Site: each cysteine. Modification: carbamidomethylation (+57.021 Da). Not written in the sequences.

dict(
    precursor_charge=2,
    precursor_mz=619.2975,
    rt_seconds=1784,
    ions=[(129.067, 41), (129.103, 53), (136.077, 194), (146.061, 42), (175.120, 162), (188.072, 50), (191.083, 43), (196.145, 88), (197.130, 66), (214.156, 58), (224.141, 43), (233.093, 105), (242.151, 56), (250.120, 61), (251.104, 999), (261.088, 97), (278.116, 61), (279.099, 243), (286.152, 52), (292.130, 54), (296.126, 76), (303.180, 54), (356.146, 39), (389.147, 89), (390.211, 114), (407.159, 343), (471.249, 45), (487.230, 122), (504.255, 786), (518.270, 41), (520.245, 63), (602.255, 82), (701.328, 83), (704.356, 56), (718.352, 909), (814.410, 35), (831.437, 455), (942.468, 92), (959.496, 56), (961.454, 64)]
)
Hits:
1) DYQIVDNSQR [almost certain]
Modified residues: none; Chemical formula: C51H80N16O20; Precursor mass error: +5.6 ppm; Protein match: Spartin (SPART, Q8N0X7); Residues the ladder does not order: D1-Y2, V5-D6
Fragment annotation: 136.077 is immonium Y | 175.120 is y1 | 214.156 is internal QI-CO | 242.151 is internal QI | 251.104 is a2 | 261.088 is b2-H2O | 279.099 is b2 | 286.152 is y2-NH3 | 292.130 is internal YQ | 303.180 is y2 | 389.147 is b3-H2O | 390.211 is y3 | 407.159 is b3 | 471.249 is y8-H2O++ | 487.230 is y4-NH3 | 504.255 is y4 | 520.245 is b4 | 602.255 is y5-NH3 | 701.328 is y6-NH3 | 718.352 is y6 | 814.410 is y7-NH3 | 831.437 is y7 | 942.468 is y8-NH3 | 959.496 is y8

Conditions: The origin of the sample is Homo sapiens. Fragmentation | HCD.